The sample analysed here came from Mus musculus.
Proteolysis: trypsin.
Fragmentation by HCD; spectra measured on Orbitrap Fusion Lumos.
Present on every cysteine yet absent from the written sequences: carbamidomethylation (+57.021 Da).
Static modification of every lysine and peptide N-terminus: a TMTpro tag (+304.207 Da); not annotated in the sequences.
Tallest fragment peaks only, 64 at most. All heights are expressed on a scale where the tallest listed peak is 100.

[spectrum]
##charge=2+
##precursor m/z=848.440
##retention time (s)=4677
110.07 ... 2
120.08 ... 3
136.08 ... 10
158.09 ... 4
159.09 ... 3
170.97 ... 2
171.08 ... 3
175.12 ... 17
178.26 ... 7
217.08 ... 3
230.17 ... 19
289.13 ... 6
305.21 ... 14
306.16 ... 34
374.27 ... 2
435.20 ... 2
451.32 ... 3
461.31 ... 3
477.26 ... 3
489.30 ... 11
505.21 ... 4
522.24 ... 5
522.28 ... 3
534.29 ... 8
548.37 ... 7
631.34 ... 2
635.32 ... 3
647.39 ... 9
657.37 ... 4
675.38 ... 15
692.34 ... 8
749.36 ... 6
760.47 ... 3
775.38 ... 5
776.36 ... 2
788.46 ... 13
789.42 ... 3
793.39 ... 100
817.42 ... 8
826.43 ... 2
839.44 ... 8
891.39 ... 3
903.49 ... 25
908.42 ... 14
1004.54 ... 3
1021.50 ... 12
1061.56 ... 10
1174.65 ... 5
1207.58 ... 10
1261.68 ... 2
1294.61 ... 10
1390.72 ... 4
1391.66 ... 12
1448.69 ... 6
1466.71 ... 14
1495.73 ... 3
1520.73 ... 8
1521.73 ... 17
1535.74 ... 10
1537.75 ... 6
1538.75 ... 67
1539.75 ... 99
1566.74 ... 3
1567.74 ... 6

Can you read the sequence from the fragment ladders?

The precursor ion at m/z 848.440 carries charge 2+, so its neutral mass is 1694.865 Da.

y ions read from the C-terminal end; the starting point is water plus a proton (19.018):
y1 175.12: +156.10 = R
y2 306.16: +131.04 = M
y3 435.20: +129.04 = E
y4 522.24: +87.04 = S
y5 635.32: +113.08 = L/I
y6 692.34: +57.02 = G
y7 793.39: +101.05 = T
y8 908.42: +115.03 = D
y9 1021.50: +113.08 = L/I
y10 1207.58: +186.08 = W
y11 1294.61: +87.03 = S
Interval from the last y ion to the full peptide (MH+): 401.26 = P with the terminal +304.21

Beginning at a proton (1.007), read the b ions from the N-terminus:
b2 489.30: +488.29 = a gap that may be P + S, after taking off the terminal +304.21 (this step gives no order)
b3 675.38: +186.08 = W
b4 788.46: +113.08 = L/I
b5 903.49: +115.03 = D
b6 1004.54: +101.05 = T
b7 1061.56: +57.02 = G
b8 1174.65: +113.09 = L/I
b9 1261.68: +87.03 = S
b10 1390.72: +129.04 = E
From the last b ion to the whole peptide (MH+ - H2O): 287.14 = a gap that may be M + R, or T + W (this step gives no order)

The matched peptide reads PSWIDTGLSEMR and has a calculated mass of 1694.862 Da. Note that the steps do not separate L from I.

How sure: 0.99
Identified fragments:
* 793.39 = y7
* 306.16 = y2
* 903.49 = b5
* 175.12 = y1
* 675.38 = b3
* 908.42 = y8
* 305.21 = cleaved tag
* 788.46 = b4
* 1021.50 = y9
* 489.30 = b2
* 1207.58 = y10
* 1061.56 = b7
* 1294.61 = y11
* 647.39 = a3
* 692.34 = y6
* 839.44 = prec-H2O^2+
* 289.13 = y2-NH3
* 1174.65 = b8
* 522.24 = y4
* 775.38 = y7-H2O
* 158.09 = y1-NH3
* 1390.72 = b10
* 657.37 = b3-H2O
* 505.21 = y4-NH3
* 891.39 = y8-NH3
* 1004.54 = b6
* 461.31 = a2
* 635.32 = y5
* 217.08 = int. DT
* 760.47 = a4
* 159.09 = W immonium
* 435.20 = y3
* 776.36 = y7-NH3
* 374.27 = a1
* 1261.68 = b9